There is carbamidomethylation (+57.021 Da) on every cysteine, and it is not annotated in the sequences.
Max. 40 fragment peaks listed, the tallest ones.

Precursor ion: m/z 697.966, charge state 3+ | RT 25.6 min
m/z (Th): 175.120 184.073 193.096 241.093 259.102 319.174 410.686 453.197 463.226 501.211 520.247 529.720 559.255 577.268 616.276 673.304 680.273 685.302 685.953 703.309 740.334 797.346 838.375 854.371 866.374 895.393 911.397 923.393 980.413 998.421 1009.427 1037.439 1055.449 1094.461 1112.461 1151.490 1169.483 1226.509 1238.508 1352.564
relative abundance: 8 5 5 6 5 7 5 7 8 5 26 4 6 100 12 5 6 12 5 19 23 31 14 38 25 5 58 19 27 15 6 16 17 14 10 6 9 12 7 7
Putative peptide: GSRGGSGGSYGGGGSGGGYGGGSGSR (confidence 99%)
Chemical formula: C80H122N32O35 | Intensity explained: 92% | From protein: Keratin, type I cytoskeletal 9 (KRT9, P35527) | Protein positions: 488-513 | Neutral mass: 2090.876 Da
Matched peaks: {"175.120": "y1", "259.102": "int. GGSG", "319.174": "y3", "453.197": "b11-18^2+", "463.226": "y5", "520.247": "y6", "559.255": "b7", "577.268": "y7", "616.276": "b8", "685.302": "b9-18", "703.309": "b9", "740.334": "y8", "797.346": "y9", "838.375": "a10", "854.371": "y10", "866.374": "b10", "911.397": "y11", "923.393": "b11", "980.413": "b12", "998.421": "y12", "1009.427": "y25-17^2+", "1037.439": "b13", "1055.449": "y13", "1094.461": "b14", "1112.461": "y14", "1151.490": "y15-18", "1169.483": "y15", "1226.509": "y16", "1238.508": "b16", "1352.564": "b18"}

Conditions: This sample is of Homo sapiens origin. Sample details: material: primary CD4 T cells; extract: anti-PKCθ immunoprecipitation. Protein digestion was performed with trypsin.